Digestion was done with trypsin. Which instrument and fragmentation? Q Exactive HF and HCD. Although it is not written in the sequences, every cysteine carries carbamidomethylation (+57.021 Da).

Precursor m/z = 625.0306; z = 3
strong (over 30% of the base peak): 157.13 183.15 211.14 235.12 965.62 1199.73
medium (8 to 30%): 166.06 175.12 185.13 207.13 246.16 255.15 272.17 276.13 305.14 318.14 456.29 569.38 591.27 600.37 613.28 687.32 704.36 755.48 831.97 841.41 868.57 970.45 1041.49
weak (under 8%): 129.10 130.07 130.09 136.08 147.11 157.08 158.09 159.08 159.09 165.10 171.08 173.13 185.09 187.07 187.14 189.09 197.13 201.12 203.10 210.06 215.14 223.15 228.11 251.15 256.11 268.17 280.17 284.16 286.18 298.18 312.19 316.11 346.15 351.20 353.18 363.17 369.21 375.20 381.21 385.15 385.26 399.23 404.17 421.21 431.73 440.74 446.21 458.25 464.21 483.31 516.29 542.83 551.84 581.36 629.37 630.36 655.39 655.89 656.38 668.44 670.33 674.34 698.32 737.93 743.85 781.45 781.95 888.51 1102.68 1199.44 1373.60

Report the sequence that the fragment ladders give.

Neutral precursor mass: 1872.070 Da, from m/z 625.0306 at charge 3+.

Reading the y ions from the C-terminus, with water plus a proton (19.018) as the start:
y1 175.12: +156.10 = R
y2 272.17: +97.05 = P
y3 385.26: +113.09 = L/I
y4 456.29: +71.03 = A
y5 569.38: +113.09 = L/I
y6 668.44: +99.06 = V
y7 755.48: +87.04 = S
y8 868.57: +113.09 = L/I
y9 965.62: +97.05 = P
y10 1102.68: +137.06 = H
y11 1199.73: +97.05 = P
Remainder from the last y ion to MH+: 673.35 = a stretch that the mass alone does not identify

b-ion ladder, read starting at the N-terminus, from a single proton (1.007):
b2 211.14: +210.13 = a gap that could be L/I + P
b3 312.19: +101.05 = T
b4 399.23: +87.04 = S
b6 674.34: +275.11 = a gap that could be F + Q, or M(+15.99) + Q

These steps get as far as [210.13]TS[275.11]PHPLSVLALPR, leaving the gaps open. Each L may be isoleucine.

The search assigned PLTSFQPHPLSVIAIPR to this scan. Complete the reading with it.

210.13 = PL (calculated 210.137)
275.11 = FQ (calculated 275.127)
Calculated mass 1872.062 Da; observed 1872.070 Da.

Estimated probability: 99%
Interpreted peaks: 157.13 = internal IA-CO, 158.09 = y1-NH3, 171.08 = internal TS-H2O, 173.13 = internal LS-CO, 175.12 = y1, 183.15 = a2, 185.13 = internal IA, 187.14 = internal LT-CO, 189.09 = internal TS, 197.13 = internal LT-H2O, 201.12 = internal LS, 207.13 = internal PH-CO, 211.14 = b2, 215.14 = internal LT, 235.12 = internal PH, 255.15 = y2-NH3, 272.17 = y2, 276.13 = internal FQ, 280.17 = internal PLS-H2O, 298.18 = internal PLS, 312.19 = b3, 363.17 = internal SFQ, 381.21 = b4-H2O, 385.26 = y3, 399.23 = b4, 446.21 = b8-NH3 2+, 456.29 = y4, 464.21 = internal TSFQ, 483.31 = y9 2+, 542.83 = y10-H2O 2+, 551.84 = y10 2+, 569.38 = y5, 600.37 = y11 2+, 655.39 = y12-H2O 2+, 655.89 = y12-NH3 2+, 668.44 = y6, 674.34 = b6, 737.93 = y13 2+, 755.48 = y7, 781.45 = y14 2+, 781.95 = y14 2+ isotope, 831.97 = y15 2+, 868.57 = y8, 888.51 = y16 2+, 965.62 = y9, 1102.68 = y10, 1199.73 = y11